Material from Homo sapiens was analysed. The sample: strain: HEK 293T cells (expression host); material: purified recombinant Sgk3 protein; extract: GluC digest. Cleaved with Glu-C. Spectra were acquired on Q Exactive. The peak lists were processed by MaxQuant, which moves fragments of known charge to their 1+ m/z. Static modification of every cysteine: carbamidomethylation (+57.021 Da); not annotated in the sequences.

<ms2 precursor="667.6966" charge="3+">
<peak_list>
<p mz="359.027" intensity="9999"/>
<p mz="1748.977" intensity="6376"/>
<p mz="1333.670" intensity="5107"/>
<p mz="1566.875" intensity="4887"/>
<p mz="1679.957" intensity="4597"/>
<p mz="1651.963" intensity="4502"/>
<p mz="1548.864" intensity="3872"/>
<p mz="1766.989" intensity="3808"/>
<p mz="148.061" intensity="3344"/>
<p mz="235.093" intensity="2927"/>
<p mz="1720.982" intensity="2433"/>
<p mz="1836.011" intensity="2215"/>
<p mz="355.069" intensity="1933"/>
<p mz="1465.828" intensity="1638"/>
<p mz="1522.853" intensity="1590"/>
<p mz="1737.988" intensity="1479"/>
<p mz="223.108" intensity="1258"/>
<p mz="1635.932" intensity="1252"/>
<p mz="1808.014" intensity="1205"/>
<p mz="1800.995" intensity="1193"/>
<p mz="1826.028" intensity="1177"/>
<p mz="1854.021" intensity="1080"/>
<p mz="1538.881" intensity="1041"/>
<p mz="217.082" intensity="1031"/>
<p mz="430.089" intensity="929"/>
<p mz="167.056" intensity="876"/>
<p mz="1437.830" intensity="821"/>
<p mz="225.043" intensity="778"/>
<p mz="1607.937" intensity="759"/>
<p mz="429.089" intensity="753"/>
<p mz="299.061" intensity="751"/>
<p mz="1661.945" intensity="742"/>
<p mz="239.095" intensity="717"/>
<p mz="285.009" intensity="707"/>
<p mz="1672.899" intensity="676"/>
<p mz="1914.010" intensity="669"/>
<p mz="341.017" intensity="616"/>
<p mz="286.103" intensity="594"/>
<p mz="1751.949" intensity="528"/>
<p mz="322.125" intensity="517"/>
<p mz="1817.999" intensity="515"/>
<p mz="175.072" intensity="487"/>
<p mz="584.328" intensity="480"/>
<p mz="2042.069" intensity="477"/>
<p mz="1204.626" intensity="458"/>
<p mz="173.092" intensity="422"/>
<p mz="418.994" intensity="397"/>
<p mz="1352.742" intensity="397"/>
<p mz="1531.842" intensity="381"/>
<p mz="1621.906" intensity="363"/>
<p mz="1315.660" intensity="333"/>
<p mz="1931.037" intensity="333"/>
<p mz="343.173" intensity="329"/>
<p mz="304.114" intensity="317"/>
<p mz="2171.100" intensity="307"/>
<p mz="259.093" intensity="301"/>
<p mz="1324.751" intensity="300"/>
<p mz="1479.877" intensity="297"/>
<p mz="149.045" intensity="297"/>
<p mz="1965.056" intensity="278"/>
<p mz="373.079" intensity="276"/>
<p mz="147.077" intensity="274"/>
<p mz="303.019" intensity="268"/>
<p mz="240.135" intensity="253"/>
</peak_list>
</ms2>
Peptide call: AEKNERVQRQLLTLSSE
Confidence in the match: near certain, 99%
Modifications: none
Formula: C83H145N27O30
Monoisotopic mass: 2000.0651 Da
Mass error: +1.4 ppm
Share of listed intensity explained: 54%
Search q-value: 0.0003
From protein: Ezrin (EZR, P15311)
Protein positions: 521-537
Precursor neutral mass: 2000.068 Da
Order not shown by the fragments: A1-E2, N4-L11
Annotated peaks: y1 (148.06), y2 (235.09), y3 (322.13), y14 (1672.90), y15 (1801.00), b11 (1352.74), b12 (1465.83), b13 (1566.88), b14 (1679.96), b15 (1766.99), b16 (1854.02), y2-H2O (217.08), y3-H2O (304.11), b13-H2O (1548.86), b14-H2O (1661.95), b15-H2O (1748.98), b16-H2O (1836.01), a2 (173.09), a11 (1324.75), a12 (1437.83), a13 (1538.88), a14 (1651.96), a16 (1826.03), int. SS-CO (147.08), int. SS (175.07)